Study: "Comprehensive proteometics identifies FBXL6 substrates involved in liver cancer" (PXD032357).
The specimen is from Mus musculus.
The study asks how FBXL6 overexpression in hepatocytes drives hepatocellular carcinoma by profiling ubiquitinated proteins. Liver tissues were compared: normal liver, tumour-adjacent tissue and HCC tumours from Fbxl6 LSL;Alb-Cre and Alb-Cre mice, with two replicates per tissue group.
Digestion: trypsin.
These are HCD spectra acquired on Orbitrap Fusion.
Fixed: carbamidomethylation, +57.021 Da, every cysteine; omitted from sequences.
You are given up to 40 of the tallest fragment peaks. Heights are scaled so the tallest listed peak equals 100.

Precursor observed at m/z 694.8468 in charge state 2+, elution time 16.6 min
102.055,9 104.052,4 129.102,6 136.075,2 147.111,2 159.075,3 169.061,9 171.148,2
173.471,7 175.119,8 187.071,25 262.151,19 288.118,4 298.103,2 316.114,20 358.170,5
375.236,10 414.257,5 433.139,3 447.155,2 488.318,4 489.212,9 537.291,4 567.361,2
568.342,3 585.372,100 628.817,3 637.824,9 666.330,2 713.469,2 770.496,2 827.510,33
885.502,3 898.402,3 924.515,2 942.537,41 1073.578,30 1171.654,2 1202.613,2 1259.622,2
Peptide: [+42.0106]-SGEMDK[+114.0429]PLISR
Conf.: firm, 99%
Modified residues: acetylation on the N-terminus and a diglycine remnant of ubiquitin on K6 | Explained intensity: 88% | Cleavages seen: 9 of 10 | Residues the ladder does not order: S1-G2
What each peak is: a1 (102.055), imm M (104.052), a2 (159.075), b2-H2O (169.061), y1 (175.119), b2 (187.071), y2 (262.151), a3 (288.118), b3-H2O (298.103), b3 (316.114), int. DK[+114.0429] (358.170), y3 (375.236), y6^2 (414.257), int. GEMD (433.139), b4 (447.155), y4 (488.318), int. MDK[+114.0429] (489.212), y8^2 (537.291), y5-H2O (567.361), y5-NH3 (568.342), y5 (585.372), y6 (827.510), y7 (942.537), y8 (1073.578), y9 (1202.613)